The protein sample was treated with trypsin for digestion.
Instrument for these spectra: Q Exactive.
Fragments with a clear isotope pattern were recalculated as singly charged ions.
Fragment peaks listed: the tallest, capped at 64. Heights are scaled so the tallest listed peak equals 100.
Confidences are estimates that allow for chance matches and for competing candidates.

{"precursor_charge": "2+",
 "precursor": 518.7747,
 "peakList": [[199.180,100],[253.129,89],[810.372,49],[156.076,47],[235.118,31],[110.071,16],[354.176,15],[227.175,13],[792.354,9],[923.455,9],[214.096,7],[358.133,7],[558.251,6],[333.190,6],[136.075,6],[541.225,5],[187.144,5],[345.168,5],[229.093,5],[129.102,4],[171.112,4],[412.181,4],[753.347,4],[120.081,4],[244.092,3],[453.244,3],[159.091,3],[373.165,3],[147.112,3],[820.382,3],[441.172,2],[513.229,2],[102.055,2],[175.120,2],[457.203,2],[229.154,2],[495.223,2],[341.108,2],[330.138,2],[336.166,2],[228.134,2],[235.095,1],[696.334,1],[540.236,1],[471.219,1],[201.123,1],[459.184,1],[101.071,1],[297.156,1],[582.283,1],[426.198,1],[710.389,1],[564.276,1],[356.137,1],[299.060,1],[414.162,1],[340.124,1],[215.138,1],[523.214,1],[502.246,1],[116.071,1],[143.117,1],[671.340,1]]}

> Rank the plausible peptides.
  IIGGNEVTPH (99%)

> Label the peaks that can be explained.
| m/z | ion |
|---|---|
| 102.055 | immonium E |
| 110.071 | immonium H |
| 143.117 | internal-IG-CO |
| 156.076 | y1 |
| 171.112 | internal-IG |
| 199.180 | a2 |
| 201.123 | internal-VT |
| 227.175 | b2 |
| 228.134 | internal-IGG |
| 229.093 | internal-GGN |
| 235.118 | y2-H2O |
| 244.092 | internal-NE |
| 253.129 | y2 |
| 336.166 | y3-H2O |
| 354.176 | y3 |
| 358.133 | internal-GGNE |
| 453.244 | y4 |
| 564.276 | y5-H2O |
| 582.283 | y5 |
| 696.334 | y6 |
| 753.347 | y7 |
| 792.354 | y8-H2O |
| 810.372 | y8 |
| 923.455 | y9 |

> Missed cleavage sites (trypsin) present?
No, none.

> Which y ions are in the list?
y1, y2, y3, y4, y5, y6, y7, y8 and y9.

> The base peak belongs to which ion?
You are looking at a2 at m/z 199.180, which corresponds to the first 2 residues (II), charge 1+, minus CO.

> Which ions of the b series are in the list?
b2.